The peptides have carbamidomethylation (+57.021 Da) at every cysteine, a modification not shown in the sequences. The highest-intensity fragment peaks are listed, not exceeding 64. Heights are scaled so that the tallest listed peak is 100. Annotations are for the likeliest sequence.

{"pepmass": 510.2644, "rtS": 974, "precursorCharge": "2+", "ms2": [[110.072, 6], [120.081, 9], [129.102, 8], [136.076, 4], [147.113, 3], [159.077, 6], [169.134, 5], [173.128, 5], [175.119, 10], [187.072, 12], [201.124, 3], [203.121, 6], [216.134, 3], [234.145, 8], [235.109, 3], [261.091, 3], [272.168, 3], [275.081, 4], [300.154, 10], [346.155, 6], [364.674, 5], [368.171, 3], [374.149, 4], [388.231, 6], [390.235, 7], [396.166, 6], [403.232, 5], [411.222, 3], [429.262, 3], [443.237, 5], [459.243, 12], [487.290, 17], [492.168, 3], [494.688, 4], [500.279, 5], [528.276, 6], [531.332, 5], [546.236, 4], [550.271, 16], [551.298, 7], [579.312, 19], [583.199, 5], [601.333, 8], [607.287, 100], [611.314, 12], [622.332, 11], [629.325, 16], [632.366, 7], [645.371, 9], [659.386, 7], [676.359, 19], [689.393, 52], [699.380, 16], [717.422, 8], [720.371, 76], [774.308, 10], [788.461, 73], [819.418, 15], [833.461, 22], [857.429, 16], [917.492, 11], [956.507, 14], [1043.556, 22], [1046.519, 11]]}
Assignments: y(1) +K = 147.113, y(2) +S = 234.145, y(4) +GV = 390.235, y(5) +C = 550.271, y(6) +G = 607.287, y(7) +L = 720.371, y(8) +L = 833.461, b(2) +DA = 187.072, b(3) +L = 300.154, y(1)-H2O = 129.102, y(2)-H2O = 216.134, a(2) = 159.077, int. GCG = 275.081, int. GCGV = 374.149
Peptide call: DALLGCGVSK
Posterior probability: 99%
Competing matches: -
Mods: only the fixed ones
Formula: C42H74N12O15S
Precursor mass error: +2.5 ppm
Bonds covered: 7 of 9
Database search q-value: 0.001

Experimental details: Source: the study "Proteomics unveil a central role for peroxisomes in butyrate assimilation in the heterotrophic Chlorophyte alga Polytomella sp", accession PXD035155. Species sampled: Polytomella sp. SAG 198.80. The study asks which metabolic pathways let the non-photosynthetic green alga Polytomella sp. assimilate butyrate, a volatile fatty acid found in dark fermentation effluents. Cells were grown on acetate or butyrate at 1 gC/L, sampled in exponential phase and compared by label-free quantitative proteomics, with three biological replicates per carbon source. Experimental condition: strain: SAG 198.80; material: cells; medium: HBP medium with butyrate (1 gC/L); time: exponential growth phase. The digest was prepared with trypsin. Run on Q Exactive HF.